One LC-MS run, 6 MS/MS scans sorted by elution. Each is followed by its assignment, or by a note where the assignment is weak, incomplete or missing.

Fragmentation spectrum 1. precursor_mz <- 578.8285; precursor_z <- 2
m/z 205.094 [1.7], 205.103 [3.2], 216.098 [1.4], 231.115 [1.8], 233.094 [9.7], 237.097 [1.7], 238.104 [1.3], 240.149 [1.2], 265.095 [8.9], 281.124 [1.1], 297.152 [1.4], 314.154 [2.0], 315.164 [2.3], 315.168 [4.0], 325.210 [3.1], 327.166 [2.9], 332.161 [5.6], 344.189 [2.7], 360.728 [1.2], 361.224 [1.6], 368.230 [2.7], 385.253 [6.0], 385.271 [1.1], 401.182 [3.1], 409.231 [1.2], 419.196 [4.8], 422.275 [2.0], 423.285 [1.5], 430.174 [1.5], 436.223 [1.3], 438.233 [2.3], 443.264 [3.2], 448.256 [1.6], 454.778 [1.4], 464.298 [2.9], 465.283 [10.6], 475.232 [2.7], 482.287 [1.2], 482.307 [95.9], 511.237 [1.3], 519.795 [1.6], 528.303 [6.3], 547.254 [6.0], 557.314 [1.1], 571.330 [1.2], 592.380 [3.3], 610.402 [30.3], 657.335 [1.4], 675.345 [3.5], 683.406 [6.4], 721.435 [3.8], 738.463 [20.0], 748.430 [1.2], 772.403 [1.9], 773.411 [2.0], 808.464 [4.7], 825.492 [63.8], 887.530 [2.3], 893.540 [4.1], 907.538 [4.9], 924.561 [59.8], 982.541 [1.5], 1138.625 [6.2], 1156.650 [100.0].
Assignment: TMVSQKPPIR [0.99]
Peaks accounted for: 385.25: y3 | 482.31: y4 | 610.40: y5 | 738.46: y6 | 825.49: y7 | 924.56: y8 | 528.30: y9++ | 233.09: b2 | 332.16: b3 | 419.20: b4 | 547.25: b5 | 675.35: b6 | 772.40: b7 | 982.54: b9 | 368.23: y3-NH3 | 464.30: y4-H2O | 465.28: y4-NH3 | 721.44: y6-NH3 | 361.22: y6-NH3++ | 808.46: y7-NH3 | 907.54: y8-NH3 | 519.80: y9-NH3++ | 314.15: b3-H2O | 401.18: b4-H2O | 657.34: b6-H2O | 205.10: a2 | 1156.65: p | 216.10: int(SQ) | 231.12: int(MV) | 297.15: int(VSQ-H2O) | 315.16: int(VSQ) | 443.26: int(VSQK)

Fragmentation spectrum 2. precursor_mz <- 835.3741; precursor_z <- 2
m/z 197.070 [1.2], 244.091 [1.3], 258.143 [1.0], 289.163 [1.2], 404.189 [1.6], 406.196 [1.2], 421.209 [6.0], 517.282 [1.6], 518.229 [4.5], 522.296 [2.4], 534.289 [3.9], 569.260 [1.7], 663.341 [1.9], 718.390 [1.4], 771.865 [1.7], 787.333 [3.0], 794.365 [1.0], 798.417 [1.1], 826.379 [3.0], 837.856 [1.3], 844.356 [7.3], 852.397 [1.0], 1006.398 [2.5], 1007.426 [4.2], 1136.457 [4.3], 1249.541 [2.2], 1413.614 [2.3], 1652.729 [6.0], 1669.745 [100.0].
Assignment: EKYIEYGGPDGGDGGR [0.99]
Peaks accounted for: 289.16: y3 | 404.19: y4 | 518.23: y6 | 787.33: y9 | 844.36: y10 | 1007.43: y11 | 1136.46: y12 | 1249.54: y13 | 258.14: b2 | 421.21: b3 | 534.29: b4 | 663.34: b5 | 826.38: p-H2O++ | 1669.75: p | 406.20: int(YIE) | 569.26: int(YIEY)

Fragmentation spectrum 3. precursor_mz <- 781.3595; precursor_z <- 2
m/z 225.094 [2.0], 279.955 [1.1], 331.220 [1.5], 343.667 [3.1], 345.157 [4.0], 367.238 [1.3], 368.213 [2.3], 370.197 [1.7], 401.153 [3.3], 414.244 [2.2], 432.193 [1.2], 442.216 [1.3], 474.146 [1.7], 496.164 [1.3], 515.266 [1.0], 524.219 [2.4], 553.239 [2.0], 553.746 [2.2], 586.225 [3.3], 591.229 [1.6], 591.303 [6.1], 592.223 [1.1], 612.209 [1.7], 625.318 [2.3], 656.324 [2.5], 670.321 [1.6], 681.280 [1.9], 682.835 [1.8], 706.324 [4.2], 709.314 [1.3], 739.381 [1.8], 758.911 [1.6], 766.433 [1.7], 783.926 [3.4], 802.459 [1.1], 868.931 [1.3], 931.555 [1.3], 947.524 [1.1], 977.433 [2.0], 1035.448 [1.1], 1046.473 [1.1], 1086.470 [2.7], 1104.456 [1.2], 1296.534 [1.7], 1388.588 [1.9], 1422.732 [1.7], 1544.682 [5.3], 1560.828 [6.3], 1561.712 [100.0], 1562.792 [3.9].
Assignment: AIC[+57.0215]IGPEDDMERR [0.90]
Peaks accounted for: 331.22: y2 | 591.30: y4 | 706.32: y5 | 1104.46: y9 | 345.16: b3 | 515.27: b5 | 1086.47: y9-H2O | 1561.71: p

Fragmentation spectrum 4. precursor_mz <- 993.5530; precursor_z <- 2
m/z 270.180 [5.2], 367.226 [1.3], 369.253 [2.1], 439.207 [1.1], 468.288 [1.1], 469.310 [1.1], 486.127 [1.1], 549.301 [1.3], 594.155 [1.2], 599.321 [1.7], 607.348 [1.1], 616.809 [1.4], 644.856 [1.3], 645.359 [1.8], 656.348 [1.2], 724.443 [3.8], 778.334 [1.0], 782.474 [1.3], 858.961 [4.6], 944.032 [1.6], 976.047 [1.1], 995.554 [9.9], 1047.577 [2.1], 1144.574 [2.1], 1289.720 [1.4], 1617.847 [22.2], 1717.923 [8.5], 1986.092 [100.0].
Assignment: VAVVPTMGALHEGHLSLVR [0.90]
Peaks accounted for: 724.44: y6 | 644.86: y12++ | 1617.85: y15 | 858.96: y16++ | 270.18: b3 | 369.25: b4 | 1986.09: p | 645.36: y12++ 13C

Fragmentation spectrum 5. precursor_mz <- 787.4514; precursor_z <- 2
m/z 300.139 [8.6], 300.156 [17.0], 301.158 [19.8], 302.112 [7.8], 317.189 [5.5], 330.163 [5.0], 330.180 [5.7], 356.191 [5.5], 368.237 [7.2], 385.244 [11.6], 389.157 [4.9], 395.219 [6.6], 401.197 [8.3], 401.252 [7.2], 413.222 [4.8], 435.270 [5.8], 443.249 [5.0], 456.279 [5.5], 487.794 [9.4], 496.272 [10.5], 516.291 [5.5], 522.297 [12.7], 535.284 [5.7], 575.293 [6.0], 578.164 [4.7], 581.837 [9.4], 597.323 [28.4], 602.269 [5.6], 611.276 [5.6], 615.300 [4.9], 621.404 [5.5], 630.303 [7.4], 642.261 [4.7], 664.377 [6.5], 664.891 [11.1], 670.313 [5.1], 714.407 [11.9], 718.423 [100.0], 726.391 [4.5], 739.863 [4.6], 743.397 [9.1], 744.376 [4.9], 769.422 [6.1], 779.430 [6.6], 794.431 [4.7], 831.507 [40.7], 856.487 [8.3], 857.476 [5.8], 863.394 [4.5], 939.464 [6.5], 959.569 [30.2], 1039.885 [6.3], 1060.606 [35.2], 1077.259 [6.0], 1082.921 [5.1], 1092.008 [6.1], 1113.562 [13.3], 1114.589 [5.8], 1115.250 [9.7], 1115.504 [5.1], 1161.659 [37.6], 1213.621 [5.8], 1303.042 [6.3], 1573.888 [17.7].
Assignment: LDALTTQLPVSFLR [0.99]
Peaks accounted for: 435.27: y3 | 522.30: y4 | 718.42: y6 | 831.51: y7 | 959.57: y8 | 1060.61: y9 | 1161.66: y10 | 300.16: b3 | 743.40: b7 | 856.49: b8 | 664.89: y12-NH3++ | 496.27: b5-H2O | 597.32: b6-H2O | 1573.89: p

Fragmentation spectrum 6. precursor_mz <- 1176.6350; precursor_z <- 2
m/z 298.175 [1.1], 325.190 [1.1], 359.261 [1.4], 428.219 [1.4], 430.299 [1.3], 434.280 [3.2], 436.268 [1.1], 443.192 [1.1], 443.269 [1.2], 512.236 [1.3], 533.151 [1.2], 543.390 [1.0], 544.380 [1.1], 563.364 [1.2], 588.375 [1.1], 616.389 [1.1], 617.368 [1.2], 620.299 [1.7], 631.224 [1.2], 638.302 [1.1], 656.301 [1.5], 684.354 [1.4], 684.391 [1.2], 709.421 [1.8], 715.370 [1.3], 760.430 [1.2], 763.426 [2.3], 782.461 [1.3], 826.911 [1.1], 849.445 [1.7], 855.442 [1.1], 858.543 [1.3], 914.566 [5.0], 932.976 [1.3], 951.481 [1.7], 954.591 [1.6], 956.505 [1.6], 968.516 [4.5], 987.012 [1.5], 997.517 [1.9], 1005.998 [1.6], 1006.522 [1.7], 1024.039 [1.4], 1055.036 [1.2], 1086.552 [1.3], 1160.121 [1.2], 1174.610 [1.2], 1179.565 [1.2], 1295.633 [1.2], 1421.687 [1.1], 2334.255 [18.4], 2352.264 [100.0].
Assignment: QPLLSLGAEDEEGVGGVSALALVK [0.60]
Peaks accounted for: 359.26: y3 | 430.30: y4 | 543.39: y5 | 914.57: y10 | 709.42: b7 | 434.28: b4-H2O | 763.43: b8-NH3 | 1006.52: b10-H2O | 1421.69: b14-NH3 | 2352.26: p

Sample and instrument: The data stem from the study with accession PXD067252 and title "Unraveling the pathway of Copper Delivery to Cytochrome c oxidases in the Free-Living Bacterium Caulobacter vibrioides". The sample under study is from Caulobacter vibrioides NA1000. Conditions of this sample: strain: NA1000; material: whole cells. Proteolysis was carried out with trypsin. Data acquired on timsTOF Pro.